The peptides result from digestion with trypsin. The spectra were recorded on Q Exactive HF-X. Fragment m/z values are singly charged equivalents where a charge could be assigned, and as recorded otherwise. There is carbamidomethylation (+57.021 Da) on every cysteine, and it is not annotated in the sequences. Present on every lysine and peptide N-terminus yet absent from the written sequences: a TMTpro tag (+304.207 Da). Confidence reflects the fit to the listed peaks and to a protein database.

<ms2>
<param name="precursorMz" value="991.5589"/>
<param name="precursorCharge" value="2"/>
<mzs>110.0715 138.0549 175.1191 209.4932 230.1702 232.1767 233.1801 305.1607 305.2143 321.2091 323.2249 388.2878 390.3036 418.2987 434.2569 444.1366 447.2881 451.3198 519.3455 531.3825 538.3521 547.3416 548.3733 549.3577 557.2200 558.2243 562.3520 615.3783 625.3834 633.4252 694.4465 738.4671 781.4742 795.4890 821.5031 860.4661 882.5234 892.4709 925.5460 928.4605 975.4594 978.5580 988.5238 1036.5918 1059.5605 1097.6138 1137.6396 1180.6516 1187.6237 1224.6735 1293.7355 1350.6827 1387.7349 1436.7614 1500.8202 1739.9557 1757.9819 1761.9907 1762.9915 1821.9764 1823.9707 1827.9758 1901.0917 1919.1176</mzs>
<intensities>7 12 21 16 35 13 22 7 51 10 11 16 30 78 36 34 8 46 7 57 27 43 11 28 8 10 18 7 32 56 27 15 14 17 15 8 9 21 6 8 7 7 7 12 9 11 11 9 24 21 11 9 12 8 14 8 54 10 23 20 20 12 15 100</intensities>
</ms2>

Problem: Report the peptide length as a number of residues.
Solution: 12 residues long.

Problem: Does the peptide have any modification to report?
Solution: Yes. Modification entry: oxidation on M8.

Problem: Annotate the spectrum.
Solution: y1 451.3198, y2 538.3521, y3 625.3834, y4 738.4671, b1 418.2987, b2 531.3825, b3 694.4465, b4 781.4742, b5 882.5234, b7 1097.6138, y5-CH4SO 821.5031, y7-CH4SO 1036.5918, y8-CH4SO 1137.6396, y9-CH4SO 1224.6735, y10-CH4SO 1387.7349, y11-CH4SO 1500.8202, b6-H2O 978.5580, b8-CH4SO 1180.6516, b9-CH4SO 1293.7355, a1 390.3036, whole tag 305.2143

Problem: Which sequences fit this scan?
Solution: ILYSTNTM[+15.9949]LSSK (99%)

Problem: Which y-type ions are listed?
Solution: y1, y2, y3 and y4.